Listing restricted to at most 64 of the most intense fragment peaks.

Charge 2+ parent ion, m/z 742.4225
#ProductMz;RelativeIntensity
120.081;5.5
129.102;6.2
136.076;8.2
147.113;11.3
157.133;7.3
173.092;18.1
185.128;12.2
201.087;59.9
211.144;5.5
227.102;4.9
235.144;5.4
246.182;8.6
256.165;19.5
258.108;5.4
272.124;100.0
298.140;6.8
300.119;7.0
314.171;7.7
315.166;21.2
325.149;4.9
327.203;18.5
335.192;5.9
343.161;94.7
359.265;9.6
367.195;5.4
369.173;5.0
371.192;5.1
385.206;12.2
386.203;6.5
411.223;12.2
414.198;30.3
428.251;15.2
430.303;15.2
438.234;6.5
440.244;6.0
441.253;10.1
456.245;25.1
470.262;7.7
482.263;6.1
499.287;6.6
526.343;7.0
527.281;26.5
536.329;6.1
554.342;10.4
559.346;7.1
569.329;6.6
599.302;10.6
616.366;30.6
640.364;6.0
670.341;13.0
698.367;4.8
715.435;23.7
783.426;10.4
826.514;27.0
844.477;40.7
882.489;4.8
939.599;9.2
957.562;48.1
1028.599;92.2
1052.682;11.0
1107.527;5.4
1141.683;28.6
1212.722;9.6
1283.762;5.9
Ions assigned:
147.113 → y1+
246.182 → y2+
359.265 → y3+
430.303 → y4+
559.346 → y5+
616.366 → y6+
715.435 → y7+
844.477 → y8+
957.562 → y9+
1028.599 → y10+
1141.683 → y11+
1212.722 → y12+
1283.762 → y13+
201.087 → b2+
272.124 → b3+
343.161 → b4+
456.245 → b5+
527.281 → b6+
640.364 → b7+
129.102 → y1-H2O+
325.149 → b4-H2O+
438.234 → b5-H2O+
173.092 → a2+
315.166 → a4+
428.251 → a5+
499.287 → a6+
157.133 → internal-AI-CO
185.128 → internal-AI
256.165 → internal-AAI
258.108 → internal-GEA
314.171 → internal-AIE
327.203 → internal-AAIA
371.192 → internal-GEAL
385.206 → internal-EAAI
Candidate peptides:
1. AEAAIAIEVGEALVK (prob. 99%)
PTMs: none | Molecular formula: C66H114N16O22 | Share of listed intensity explained: 75% | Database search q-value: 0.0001 | Taxon: Psylliodes chrysocephalus | Neutral mass: 1482.830 Da

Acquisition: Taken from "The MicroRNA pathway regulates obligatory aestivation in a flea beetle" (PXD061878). The biological material was derived from Psylliodes chrysocephalus. Recorded for this sample: material: whole body, adult females (pool of 4). Protein cleavage by trypsin. Instrument: Q Exactive, HCD.